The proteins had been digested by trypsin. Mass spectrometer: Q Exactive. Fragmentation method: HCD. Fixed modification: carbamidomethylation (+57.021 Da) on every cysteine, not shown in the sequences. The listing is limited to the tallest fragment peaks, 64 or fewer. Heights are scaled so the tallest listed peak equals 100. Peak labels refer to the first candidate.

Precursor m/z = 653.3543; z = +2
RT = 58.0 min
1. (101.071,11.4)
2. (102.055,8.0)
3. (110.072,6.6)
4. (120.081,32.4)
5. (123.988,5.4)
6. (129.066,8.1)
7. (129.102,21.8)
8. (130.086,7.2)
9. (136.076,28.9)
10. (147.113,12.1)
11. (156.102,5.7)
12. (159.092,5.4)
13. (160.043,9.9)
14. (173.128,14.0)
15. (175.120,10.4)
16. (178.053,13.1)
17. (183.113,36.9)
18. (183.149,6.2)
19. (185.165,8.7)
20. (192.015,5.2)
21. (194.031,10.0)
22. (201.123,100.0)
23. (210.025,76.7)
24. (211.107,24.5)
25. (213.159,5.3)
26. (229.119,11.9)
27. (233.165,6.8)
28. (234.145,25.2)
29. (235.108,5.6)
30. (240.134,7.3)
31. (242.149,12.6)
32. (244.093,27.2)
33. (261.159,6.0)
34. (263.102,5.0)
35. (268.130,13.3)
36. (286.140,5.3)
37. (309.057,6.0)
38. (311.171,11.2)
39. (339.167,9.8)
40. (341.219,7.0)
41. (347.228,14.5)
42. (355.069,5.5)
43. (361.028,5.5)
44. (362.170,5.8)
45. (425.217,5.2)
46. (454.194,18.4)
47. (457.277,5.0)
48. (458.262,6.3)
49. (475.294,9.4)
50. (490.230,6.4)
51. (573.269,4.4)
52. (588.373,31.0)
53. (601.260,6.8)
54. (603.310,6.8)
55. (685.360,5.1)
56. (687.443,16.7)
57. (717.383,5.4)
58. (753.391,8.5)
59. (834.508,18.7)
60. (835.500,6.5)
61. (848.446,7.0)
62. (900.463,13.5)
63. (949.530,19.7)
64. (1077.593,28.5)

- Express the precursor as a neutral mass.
  That works out to 1304.694 Da: (m/z − 1.00728) × 2.

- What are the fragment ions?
  Q immonium 101.07
a1 102.06
F immonium 120.08
int(GA) 129.07
y1-H2O 129.10
y1-NH3 130.09
y1 147.11
int(VL-CO) 185.17
a2 201.12
b2-H2O 211.11
int(VL) 213.16
b2 229.12
y2 234.15
int(DF-CO) 235.11
int(LQ) 242.15
int(GAD) 244.09
int(DF) 263.10
b3-H2O 268.13
b3 286.14
b4-H2O 339.17
int(VLQ) 341.22
y3 347.23
int(DFV) 362.17
b5-H2O 454.19
y4-H2O 457.28
y4-NH3 458.26
y5 588.37
b6-H2O 601.26
y6 687.44
y7 834.51
y8 949.53
y10 1077.59

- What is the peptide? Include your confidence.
  * EVGADFVLQISK 99%

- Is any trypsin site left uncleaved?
  It has none.

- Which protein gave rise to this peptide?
  Sorbitol dehydrogenase (SORD, A0ABI8A7R5), residues 214 to 225.

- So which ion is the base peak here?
  Ion: a2. m/z: 201.123. Corresponds to the first 2 residues (EV), charge 1+, minus CO.

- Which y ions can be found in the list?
  y1, y2, y3, y5, y6, y7, y8 and y10.